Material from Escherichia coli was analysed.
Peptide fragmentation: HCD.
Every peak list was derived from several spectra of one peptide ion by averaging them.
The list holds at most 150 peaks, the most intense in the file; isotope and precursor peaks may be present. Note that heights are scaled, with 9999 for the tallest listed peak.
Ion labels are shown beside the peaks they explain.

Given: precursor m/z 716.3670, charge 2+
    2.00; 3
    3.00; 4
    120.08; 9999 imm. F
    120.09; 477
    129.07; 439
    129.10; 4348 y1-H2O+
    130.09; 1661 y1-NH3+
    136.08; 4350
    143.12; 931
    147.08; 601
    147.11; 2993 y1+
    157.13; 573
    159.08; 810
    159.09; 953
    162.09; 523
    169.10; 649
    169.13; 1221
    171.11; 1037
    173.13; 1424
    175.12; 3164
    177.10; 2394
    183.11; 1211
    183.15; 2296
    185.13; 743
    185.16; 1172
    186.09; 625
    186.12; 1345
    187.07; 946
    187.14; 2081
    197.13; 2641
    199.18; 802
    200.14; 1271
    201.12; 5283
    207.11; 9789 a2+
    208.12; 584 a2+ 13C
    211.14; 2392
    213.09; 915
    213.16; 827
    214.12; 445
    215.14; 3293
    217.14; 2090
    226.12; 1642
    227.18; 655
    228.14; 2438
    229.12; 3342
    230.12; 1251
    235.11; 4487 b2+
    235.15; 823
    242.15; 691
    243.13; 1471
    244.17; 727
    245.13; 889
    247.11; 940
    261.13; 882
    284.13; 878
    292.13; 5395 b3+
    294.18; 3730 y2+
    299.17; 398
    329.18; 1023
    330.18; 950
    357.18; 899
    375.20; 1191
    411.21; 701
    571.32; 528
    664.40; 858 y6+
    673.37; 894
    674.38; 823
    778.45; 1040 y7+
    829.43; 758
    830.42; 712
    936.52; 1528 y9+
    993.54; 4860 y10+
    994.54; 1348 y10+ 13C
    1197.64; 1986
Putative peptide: SFGFGGTNGSLIFK [very high, 99%]
PTMs: none; Chemical formula: C67H98N16O19; Monoisotopic mass: 1430.7194 Da; Matched intensity: 40%; Bonds covered: 8 of 13; Protein match: 3-oxoacyl-[acyl-carrier-protein] synthase 2 (fabF, P0AAI5); Residues: 398-411; Order not fixed by the main ion series: S1-F2, G6-T7, G9-I12